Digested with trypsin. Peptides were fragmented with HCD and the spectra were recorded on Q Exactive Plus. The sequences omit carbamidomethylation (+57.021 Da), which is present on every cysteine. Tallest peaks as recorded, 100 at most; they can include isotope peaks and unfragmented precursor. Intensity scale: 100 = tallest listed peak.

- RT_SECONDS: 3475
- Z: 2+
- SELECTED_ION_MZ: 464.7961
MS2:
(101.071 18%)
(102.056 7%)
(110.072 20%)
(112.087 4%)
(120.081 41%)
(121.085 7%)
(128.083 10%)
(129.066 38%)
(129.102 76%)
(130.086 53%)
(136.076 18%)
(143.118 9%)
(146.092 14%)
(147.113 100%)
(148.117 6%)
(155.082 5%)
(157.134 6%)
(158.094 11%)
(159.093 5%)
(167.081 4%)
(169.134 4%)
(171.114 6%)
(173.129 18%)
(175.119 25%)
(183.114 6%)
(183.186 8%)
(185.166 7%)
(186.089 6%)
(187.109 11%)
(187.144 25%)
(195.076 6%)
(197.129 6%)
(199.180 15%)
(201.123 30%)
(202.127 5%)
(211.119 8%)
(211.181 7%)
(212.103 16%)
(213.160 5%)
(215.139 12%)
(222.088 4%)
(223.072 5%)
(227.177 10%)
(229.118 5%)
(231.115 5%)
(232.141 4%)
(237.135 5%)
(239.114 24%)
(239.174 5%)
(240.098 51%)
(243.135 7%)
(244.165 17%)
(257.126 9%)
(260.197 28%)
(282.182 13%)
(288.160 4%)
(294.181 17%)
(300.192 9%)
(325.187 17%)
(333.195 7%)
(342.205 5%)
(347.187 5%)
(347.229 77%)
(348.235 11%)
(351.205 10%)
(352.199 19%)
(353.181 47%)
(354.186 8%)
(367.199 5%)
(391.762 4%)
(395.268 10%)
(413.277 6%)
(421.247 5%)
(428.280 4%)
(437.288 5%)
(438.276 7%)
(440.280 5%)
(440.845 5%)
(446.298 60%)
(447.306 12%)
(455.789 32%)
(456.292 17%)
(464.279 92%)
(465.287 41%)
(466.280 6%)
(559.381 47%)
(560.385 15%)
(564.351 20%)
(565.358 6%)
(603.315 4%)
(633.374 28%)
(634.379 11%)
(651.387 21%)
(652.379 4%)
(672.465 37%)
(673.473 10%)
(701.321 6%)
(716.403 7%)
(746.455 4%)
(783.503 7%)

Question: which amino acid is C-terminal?
Lysine, written K.

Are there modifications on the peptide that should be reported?
No modification to report.

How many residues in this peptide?
The peptide is 8 residues long.

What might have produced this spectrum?
QQLLVSLK (confidence 0.99)

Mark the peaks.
{"101.071": "a1", "129.102": "y1-H2O", "130.086": "y1-NH3", "147.113": "y1", "148.117": "y1 M+1", "173.129": "int. SL-CO", "183.114": "int. SL-H2O", "185.166": "int. LV-CO", "187.109": "int. VS", "199.180": "int. LL-CO", "201.123": "int. SL", "202.127": "int. SL M+1", "213.160": "int. LV", "215.139": "y4-NH3 2+", "227.177": "int. LL", "239.114": "b2-H2O", "240.098": "b2-NH3", "257.126": "b2", "260.197": "y2", "282.182": "int. LVS-H2O", "300.192": "int. LVS", "347.229": "y3", "348.235": "y3 M+1", "352.199": "b3-H2O", "353.181": "b3-NH3", "354.186": "b3-NH3 M+1", "391.762": "y7-H2O 2+", "413.277": "int. LLVS", "446.298": "y4", "447.306": "y4 M+1", "455.789": "prec-H2O 2+", "456.292": "prec-H2O 2+ M+1", "559.381": "y5", "560.385": "y5 M+1", "564.351": "b5-H2O", "565.358": "b5-H2O M+1", "651.387": "b6-H2O", "672.465": "y6", "673.473": "y6 M+1", "783.503": "y7-NH3"}

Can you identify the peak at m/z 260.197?
The peak at m/z 260.197 is assigned to y2, which represents the last 2 residues (LK), charge 1+.

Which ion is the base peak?
Peak at m/z 147.113, assigned y1: the last residue (K), charge 1+.

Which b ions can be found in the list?
b2.